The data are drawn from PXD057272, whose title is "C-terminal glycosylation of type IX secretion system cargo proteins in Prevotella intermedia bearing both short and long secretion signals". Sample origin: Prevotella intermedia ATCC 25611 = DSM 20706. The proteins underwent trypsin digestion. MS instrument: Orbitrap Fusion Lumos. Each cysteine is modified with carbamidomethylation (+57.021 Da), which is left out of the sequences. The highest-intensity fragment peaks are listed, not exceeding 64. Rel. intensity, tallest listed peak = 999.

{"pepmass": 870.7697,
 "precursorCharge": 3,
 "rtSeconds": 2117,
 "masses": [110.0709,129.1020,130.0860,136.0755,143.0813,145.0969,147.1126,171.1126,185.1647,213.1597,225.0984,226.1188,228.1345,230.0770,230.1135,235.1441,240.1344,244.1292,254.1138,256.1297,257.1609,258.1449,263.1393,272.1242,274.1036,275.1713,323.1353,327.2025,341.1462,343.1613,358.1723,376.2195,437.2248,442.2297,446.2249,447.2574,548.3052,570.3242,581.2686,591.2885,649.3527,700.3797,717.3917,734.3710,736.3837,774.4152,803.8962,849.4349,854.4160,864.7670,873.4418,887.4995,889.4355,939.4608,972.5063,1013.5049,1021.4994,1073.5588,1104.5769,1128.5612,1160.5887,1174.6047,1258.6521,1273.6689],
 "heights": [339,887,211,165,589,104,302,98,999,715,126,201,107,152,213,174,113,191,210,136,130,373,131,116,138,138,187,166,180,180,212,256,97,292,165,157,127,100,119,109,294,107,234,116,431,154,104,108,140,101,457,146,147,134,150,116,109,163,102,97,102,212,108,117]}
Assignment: unassigned
Measured neutral mass: 2609.287 Da